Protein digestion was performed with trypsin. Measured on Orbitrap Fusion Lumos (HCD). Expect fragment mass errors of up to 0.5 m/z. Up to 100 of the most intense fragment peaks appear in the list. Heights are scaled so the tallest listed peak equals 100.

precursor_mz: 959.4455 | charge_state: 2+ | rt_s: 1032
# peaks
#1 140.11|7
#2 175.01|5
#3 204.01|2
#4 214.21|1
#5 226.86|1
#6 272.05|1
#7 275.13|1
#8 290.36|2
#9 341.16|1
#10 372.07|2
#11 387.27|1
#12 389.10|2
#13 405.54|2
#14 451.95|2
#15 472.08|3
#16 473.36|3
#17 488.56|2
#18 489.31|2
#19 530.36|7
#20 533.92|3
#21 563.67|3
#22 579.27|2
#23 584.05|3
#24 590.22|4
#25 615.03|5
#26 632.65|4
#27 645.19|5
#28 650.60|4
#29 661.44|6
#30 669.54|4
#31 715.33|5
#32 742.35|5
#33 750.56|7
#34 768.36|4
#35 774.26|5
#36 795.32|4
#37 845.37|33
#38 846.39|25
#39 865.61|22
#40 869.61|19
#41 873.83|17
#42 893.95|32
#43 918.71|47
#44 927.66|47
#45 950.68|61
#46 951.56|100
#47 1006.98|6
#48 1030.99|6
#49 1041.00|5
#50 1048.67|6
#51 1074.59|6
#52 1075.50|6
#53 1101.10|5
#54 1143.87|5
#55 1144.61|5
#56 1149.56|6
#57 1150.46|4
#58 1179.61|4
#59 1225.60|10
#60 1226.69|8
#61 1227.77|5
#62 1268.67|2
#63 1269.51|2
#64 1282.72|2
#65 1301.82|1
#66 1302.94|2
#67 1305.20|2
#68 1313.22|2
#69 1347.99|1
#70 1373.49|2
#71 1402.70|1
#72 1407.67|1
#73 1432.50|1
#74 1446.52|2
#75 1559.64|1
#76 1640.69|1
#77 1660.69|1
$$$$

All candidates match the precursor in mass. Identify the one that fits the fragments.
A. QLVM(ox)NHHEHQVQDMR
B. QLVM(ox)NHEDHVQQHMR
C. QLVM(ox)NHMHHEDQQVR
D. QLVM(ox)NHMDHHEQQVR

C.

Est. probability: 98%
Marked peaks: precursor-H2O^2 950.68, y4 530.36, y8 1048.67, b9 1144.61, y1 175.01, y6 774.26, y9 1179.61